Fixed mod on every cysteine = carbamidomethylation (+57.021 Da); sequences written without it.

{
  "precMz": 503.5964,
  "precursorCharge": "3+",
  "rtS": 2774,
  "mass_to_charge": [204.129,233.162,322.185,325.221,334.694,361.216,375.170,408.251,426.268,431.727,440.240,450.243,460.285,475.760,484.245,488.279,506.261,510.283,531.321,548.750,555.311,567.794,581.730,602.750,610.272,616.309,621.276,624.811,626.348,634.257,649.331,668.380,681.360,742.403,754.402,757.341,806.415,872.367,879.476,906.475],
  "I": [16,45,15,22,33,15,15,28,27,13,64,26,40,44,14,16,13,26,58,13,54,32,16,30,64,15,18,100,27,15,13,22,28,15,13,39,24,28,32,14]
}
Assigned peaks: y6+ 649.331; y8+ +TR 906.475; y9++ +L 510.283; y10++ +D 567.794; y11++ +N 624.811; y12++ +L 681.360; y11-NH3++ 616.309; a2+ 233.162
Rank 1: FLNDLTRPNYAGK (confidence 0.99)
PTMs: none | Monoisotopic mass: 1507.7783 Da | Precursor mass error: -7.3 ppm | Matched intensity: 24% | From protein: Major capsid protein (gp32, A9J7B7) | Residues: 3-15 | Peptide ends: one end was not made by the enzyme | Stretches of unproven order: T6-R7, P8-K13

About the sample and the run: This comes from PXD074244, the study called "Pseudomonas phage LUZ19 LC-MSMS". The biological source of the sample is Pseudomonas phage LUZ19. Proteins were proteolysed with trypsin. The instrument was impact II.